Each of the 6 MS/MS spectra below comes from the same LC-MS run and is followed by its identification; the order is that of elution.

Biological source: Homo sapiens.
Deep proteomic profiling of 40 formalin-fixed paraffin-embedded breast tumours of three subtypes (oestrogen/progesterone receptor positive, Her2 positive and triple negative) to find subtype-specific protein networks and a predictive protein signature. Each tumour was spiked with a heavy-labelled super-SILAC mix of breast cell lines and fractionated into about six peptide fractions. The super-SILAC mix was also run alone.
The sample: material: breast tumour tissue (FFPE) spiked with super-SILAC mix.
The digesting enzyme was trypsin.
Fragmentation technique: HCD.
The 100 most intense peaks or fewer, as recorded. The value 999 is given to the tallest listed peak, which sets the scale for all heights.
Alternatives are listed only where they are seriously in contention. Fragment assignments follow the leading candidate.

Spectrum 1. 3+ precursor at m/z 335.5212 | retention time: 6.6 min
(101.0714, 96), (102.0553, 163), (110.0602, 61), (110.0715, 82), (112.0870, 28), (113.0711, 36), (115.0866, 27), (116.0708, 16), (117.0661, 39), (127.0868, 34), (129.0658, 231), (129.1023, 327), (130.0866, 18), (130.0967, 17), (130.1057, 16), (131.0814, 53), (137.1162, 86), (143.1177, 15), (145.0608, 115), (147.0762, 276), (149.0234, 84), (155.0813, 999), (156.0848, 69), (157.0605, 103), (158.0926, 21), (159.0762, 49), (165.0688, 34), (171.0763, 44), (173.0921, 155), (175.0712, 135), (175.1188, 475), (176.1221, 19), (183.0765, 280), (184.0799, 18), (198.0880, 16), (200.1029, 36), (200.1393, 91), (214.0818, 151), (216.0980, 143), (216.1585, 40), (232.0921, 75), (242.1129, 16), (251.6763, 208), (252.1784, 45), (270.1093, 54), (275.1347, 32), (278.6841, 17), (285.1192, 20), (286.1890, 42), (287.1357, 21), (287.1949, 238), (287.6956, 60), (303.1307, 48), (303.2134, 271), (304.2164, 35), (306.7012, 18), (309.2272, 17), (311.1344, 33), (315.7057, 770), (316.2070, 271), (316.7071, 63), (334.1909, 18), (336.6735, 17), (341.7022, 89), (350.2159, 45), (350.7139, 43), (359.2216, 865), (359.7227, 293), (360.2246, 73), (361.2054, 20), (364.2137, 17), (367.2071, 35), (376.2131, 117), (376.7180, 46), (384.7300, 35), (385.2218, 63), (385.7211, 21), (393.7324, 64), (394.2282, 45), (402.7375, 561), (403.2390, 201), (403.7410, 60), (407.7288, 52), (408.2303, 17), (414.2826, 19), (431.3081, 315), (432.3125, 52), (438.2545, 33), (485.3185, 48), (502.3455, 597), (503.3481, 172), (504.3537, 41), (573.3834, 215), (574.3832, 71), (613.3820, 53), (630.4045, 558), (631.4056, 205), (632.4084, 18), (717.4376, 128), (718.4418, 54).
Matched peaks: 101.0714 int GA-CO, 102.0553 a1, 112.0870 immonium R-NH3, 117.0661 int SG-CO, 129.0658 int GA, 131.0814 int AS-CO, 145.0608 int SG, 147.0762 int SS-CO, 157.0605 int SS-H2O, 158.0926 y1-NH3, 159.0762 int AS, 173.0921 a2, 175.0712 int SS, 175.1188 y1, 176.1221 y1+i, 183.0765 b2-H2O, 184.0799 b2-H2O+i, 198.0880 int SGA-H2O, 200.1029 int GAA, 200.1393 int AK, 214.0818 int SSG-H2O, 216.0980 int SGA, 216.1585 y3(2+), 232.0921 int SSG, 251.6763 y4(2+), 252.1784 y4(2+)+i, 270.1093 b3-H2O, 278.6841 y5-NH3(2+), 286.1890 y2-NH3, 287.1357 int SGAA, 287.1949 y5(2+), 287.6956 y5(2+)+i, 303.1307 int ASSG, 303.2134 y2, 304.2164 y2+i, 315.7057 y6(2+), 316.2070 y6(2+)+i, 316.7071 y6(2+)+2i, 350.2159 y7-H2O(2+), 359.2216 y7(2+), 359.7227 y7(2+)+i, 360.2246 y7(2+)+2i, 393.7324 y8-H2O(2+), 394.2282 y8-NH3(2+), 402.7375 y8(2+), 403.2390 y8(2+)+i, 403.7410 y8(2+)+2i, 414.2826 y3-NH3, 431.3081 y3, 432.3125 y3+i, 438.2545 y9(2+), 485.3185 y4-NH3, 502.3455 y4, 503.3481 y4+i, 504.3537 y4+2i, 573.3834 y5, 574.3832 y5+i, 613.3820 y6-NH3, 630.4045 y6, 631.4056 y6+i, 632.4084 y6+2i, 717.4376 y7, 718.4418 y7+i
Possible identities: {"EASSGAAKKR": "very high, 99%"}
Modifications: none; Mass error: +0.7 ppm; Cleavages seen: 9 of 9; Neutral mass: 1003.542 Da

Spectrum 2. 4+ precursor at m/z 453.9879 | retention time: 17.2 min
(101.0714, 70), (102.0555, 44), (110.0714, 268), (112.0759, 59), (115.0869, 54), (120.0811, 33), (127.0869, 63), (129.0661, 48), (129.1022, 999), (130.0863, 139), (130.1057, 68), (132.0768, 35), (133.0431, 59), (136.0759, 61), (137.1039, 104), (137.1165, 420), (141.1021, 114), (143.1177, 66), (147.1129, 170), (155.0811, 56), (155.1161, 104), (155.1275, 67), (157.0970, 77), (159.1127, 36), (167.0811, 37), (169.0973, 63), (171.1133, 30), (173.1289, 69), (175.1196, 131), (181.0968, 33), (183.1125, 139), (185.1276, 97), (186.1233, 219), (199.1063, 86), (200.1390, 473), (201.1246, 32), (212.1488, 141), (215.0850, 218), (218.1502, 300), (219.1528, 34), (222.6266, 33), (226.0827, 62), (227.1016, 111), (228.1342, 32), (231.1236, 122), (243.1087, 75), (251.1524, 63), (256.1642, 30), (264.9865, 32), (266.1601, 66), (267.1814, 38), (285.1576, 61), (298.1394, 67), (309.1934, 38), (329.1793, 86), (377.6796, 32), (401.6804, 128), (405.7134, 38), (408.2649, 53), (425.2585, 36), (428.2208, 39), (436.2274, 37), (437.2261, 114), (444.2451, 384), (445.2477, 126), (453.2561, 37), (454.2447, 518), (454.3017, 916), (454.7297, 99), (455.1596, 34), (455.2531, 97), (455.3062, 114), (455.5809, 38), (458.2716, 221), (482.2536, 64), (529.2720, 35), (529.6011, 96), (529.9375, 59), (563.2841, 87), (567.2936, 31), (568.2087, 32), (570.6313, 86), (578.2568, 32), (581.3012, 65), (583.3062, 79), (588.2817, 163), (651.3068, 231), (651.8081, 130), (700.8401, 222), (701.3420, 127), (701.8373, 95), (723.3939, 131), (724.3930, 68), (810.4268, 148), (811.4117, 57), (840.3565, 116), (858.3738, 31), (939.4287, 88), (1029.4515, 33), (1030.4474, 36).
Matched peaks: 102.0555 immonium E, 110.0714 immonium H, 129.1022 y1-H2O, 130.0863 y1-NH3, 130.1057 y1-H2O+i, 133.0431 immonium C(cam), 147.1129 y1, 200.1390 a2, 201.1246 y2-NH3, 218.1502 y2, 219.1528 y2+i, 222.6266 y4(2+), 228.1342 b2, 285.1576 b3, 298.1394 int PEA, 329.1793 y3-H2O, 444.2451 y4, 445.2477 y4+i, 529.2720 y14(3+), 581.3012 y5, 651.3068 y11(2+), 651.8081 y11(2+)+i, 700.8401 y12(2+), 701.3420 y12(2+)+i, 701.8373 y12(2+)+2i, 1029.4515 y8, 1030.4474 y8+i
Possible identities: {"NLGKVGSKC[Carbamidomethyl]C[Carbamidomethyl]KHPEAK": "very high, 99%"}
Modifications: carbamidomethylation on C9 and carbamidomethylation on C10; Mass error: +5.0 ppm; Cleavages seen: 9 of 15; Neutral mass: 1811.922 Da

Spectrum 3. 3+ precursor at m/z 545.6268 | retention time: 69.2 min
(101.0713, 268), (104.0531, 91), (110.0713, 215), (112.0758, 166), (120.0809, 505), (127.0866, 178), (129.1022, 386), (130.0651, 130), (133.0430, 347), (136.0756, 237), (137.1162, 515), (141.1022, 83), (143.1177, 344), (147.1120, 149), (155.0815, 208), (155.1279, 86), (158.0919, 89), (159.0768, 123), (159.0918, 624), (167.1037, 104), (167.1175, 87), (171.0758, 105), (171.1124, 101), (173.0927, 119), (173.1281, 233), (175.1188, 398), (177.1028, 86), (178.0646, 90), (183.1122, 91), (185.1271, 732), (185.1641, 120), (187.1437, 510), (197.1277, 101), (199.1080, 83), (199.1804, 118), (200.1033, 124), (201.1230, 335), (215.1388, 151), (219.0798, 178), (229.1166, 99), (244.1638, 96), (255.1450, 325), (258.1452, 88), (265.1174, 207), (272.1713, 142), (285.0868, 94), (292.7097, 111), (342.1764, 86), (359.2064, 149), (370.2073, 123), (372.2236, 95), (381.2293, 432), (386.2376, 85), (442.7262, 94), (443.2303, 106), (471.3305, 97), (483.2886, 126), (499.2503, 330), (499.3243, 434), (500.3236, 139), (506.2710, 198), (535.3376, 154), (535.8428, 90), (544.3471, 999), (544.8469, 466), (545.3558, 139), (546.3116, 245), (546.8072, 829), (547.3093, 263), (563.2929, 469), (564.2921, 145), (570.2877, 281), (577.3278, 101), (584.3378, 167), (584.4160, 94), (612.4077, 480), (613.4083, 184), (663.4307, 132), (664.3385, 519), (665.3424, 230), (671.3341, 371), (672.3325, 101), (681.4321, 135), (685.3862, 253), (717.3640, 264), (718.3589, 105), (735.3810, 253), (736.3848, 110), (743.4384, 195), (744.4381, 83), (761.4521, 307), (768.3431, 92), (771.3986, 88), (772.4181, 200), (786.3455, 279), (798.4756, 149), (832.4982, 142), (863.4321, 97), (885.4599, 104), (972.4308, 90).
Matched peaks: 101.0713 immonium Q, 120.0809 immonium F, 133.0430 immonium C(cam), 143.1177 a1, 158.0919 y1-NH3, 171.1124 b1, 175.1188 y1, 255.1450 y2-NH3, 258.1452 b2, 272.1713 y2, 342.1764 y3-NH3, 359.2064 y3, 386.2376 b3, 471.3305 a4, 499.3243 b4, 500.3236 b4+i, 506.2710 y4, 563.2929 y5, 564.2921 y5+i, 584.4160 a5, 612.4077 b5, 613.4083 b5+i, 664.3385 y6, 665.3424 y6+i, 717.3640 y7-H2O, 735.3810 y7, 736.3848 y7+i, 863.4321 y8
Possible identities: {"[Acetyl]-KSKLIC[Carbamidomethyl]QATGFSPR": "very high, 99%"}
Modifications: acetylation on the N-terminus and carbamidomethylation on C6; Mass error: -1.5 ppm; Cleavages seen: 13 of 13; Neutral mass: 1633.859 Da

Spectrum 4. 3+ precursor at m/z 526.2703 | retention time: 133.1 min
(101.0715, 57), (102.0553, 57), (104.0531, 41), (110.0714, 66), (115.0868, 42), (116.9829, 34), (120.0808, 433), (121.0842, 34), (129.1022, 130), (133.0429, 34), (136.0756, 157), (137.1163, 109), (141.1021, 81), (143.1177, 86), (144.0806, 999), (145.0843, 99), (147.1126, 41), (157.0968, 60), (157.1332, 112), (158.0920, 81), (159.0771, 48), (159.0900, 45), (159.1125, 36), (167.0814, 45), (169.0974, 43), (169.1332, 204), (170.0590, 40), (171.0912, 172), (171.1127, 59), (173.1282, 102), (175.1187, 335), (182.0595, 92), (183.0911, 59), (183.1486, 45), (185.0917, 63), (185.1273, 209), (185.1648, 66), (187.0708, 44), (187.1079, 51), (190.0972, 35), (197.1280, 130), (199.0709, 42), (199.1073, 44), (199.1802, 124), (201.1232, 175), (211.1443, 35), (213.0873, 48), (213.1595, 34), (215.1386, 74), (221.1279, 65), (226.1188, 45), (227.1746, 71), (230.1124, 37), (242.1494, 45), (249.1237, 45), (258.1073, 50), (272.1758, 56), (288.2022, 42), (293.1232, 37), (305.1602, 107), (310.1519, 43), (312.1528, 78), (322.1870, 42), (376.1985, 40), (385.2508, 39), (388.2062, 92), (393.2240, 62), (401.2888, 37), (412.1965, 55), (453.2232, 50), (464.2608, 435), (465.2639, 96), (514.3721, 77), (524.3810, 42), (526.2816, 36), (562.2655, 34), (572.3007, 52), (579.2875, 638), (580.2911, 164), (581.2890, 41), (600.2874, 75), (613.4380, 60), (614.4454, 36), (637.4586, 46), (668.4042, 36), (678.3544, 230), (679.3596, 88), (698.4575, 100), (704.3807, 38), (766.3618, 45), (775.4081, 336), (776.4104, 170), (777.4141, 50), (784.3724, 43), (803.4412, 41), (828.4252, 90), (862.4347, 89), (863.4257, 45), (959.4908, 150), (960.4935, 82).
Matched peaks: 120.0808 immonium F, 121.0842 immonium F+i, 158.0920 y1-NH3, 159.0900 immonium W, 175.1187 y1, 258.1073 int DAA, 305.1602 y2-NH3, 312.1528 int PVD, 322.1870 y2, 376.1985 y3-NH3, 388.2062 y7(2+), 393.2240 y3, 453.2232 b3-H2O, 464.2608 y4, 465.2639 y4+i, 562.2655 y5-NH3, 579.2875 y5, 580.2911 y5+i, 581.2890 y5+2i, 600.2874 b4-H2O, 678.3544 y6, 679.3596 y6+i, 775.4081 y7, 776.4104 y7+i, 777.4141 y7+2i, 784.3724 b6-H2O, 862.4347 y8, 959.4908 y9, 960.4935 y9+i
Possible identities: {"[Acetyl]-WKNFPSPVDAAFR": "very high, 99%"}
Modifications: acetylation on the N-terminus; Mass error: +3.6 ppm; Cleavages seen: 9 of 12; Neutral mass: 1575.789 Da

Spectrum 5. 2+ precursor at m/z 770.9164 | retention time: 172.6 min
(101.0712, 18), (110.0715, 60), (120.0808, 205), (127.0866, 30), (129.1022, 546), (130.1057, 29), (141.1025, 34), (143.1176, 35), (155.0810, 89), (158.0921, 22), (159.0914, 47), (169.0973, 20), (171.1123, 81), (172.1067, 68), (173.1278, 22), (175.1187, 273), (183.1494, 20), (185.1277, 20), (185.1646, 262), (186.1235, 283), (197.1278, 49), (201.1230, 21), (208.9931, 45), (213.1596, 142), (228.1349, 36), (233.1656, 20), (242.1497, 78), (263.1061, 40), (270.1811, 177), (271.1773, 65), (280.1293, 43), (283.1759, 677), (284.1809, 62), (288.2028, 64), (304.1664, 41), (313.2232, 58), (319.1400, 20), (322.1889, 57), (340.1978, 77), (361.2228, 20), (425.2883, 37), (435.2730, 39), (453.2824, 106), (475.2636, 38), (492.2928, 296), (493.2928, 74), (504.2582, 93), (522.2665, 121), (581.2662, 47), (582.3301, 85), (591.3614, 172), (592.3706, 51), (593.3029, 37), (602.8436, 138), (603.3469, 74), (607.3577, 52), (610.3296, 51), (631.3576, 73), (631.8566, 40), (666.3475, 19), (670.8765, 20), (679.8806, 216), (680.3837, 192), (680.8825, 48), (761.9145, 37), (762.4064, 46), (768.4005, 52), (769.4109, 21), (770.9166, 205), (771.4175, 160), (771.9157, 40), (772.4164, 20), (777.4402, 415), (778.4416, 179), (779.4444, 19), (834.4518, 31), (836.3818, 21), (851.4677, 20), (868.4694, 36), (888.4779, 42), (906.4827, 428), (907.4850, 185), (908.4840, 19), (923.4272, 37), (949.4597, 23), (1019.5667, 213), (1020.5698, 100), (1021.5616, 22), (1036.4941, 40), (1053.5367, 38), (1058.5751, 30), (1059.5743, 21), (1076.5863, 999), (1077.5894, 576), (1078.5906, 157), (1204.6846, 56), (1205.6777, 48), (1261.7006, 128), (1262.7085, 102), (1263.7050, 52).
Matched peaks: 101.0712 immonium Q, 120.0808 immonium F, 141.1025 int AP-CO, 143.1176 int GL-CO, 155.0810 a2, 158.0921 y1-NH3, 159.0914 immonium W, 169.0973 int AP, 171.1123 int GL, 175.1187 y1, 186.1235 int GK, 271.1773 y2-NH3, 280.1293 b3, 283.1759 int PGK, 284.1809 int PGK+i, 288.2028 y2, 304.1664 int VGF, 319.1400 b4-H2O, 340.1978 int PGKG, 435.2730 y3, 453.2824 int PGKGL, 475.2636 y4-NH3, 492.2928 y4, 493.2928 y4+i, 504.2582 b6-H2O, 522.2665 b6, 591.3614 y5, 602.8436 y10(2+), 603.3469 y10(2+)+i, 631.3576 y11(2+), 631.8566 y11(2+)+i, 670.8765 y12-H2O(2+), 679.8806 y12(2+), 680.3837 y12(2+)+i, 680.8825 y12(2+)+2i, 761.9145 prec-H2O(2+), 762.4064 prec-NH3(2+), 770.9166 prec(2+), 771.4175 prec(2+)+i, 771.9157 prec(2+)+2i, 772.4164 prec(2+)+3i, 777.4402 y6, 778.4416 y6+i, 779.4444 y6+2i, 888.4779 y7-H2O, 906.4827 y7, 907.4850 y7+i, 908.4840 y7+2i, 1019.5667 y8, 1020.5698 y8+i, 1058.5751 y9-H2O, 1059.5743 y9-H2O+i, 1076.5863 y9, 1077.5894 y9+i, 1078.5906 y9+2i, 1204.6846 y10, 1205.6777 y10+i, 1261.7006 y11, 1262.7085 y11+i, 1263.7050 y11+2i
Possible identities: {"[Gln->pyro-Glu]-QAPGKGLEWVGFIR": "very high, 99%"}
Modifications: cyclisation to pyroglutamate on the N-terminus; Mass error: -1.0 ppm; Cleavages seen: 12 of 13; Neutral mass: 1539.818 Da

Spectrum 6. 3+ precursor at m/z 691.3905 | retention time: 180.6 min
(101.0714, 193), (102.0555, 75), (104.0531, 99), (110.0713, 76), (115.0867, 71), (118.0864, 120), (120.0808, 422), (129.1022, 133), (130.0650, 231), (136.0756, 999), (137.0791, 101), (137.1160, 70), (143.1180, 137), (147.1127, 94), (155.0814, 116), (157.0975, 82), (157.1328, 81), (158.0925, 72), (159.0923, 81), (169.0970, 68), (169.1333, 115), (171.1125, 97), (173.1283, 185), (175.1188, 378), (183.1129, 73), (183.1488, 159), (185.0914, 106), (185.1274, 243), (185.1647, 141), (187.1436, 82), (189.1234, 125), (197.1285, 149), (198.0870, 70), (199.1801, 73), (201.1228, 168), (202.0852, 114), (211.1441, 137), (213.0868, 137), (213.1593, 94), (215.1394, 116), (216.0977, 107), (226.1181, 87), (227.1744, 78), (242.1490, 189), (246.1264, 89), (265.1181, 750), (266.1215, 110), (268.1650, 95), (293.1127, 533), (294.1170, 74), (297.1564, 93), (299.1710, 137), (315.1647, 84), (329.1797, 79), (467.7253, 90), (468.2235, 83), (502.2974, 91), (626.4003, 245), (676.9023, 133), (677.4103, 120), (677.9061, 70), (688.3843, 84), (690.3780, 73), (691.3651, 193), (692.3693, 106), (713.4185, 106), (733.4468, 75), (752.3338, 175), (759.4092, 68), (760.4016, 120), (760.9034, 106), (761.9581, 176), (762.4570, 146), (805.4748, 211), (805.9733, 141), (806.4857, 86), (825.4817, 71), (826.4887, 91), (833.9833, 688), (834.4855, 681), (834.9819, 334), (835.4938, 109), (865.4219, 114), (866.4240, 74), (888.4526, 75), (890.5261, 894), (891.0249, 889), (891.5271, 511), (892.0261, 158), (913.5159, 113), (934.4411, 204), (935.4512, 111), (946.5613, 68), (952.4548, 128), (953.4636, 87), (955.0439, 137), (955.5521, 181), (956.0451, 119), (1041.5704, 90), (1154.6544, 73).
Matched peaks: 102.0555 immonium E, 136.0756 immonium Y, 137.0791 immonium Y+i, 158.0925 y1-NH3, 175.1188 y1, 242.1490 int GLA, 265.1181 a2, 266.1215 a2+i, 293.1127 b2, 294.1170 b2+i, 315.1647 int LGSG, 329.1797 int SGLA, 626.4003 y6, 676.9023 y13(2+), 677.4103 y13(2+)+i, 677.9061 y13(2+)+2i, 733.4468 y14(2+), 761.9581 y15(2+), 762.4570 y15(2+)+i, 805.4748 y16(2+), 805.9733 y16(2+)+i, 825.4817 y17-NH3(2+), 826.4887 y8, 833.9833 y17(2+), 834.4855 y17(2+)+i, 834.9819 y17(2+)+2i, 890.5261 y18(2+), 891.0249 y18(2+)+i, 891.5271 y18(2+)+2i, 892.0261 y18(2+)+3i, 913.5159 y9, 955.0439 y19(2+), 955.5521 y19(2+)+i
Possible identities: {"YELGSGLAVLRSAEPLALGR": "very high, 99%"}
Modifications: none; Mass error: +3.4 ppm; Cleavages seen: 11 of 19; Neutral mass: 2071.150 Da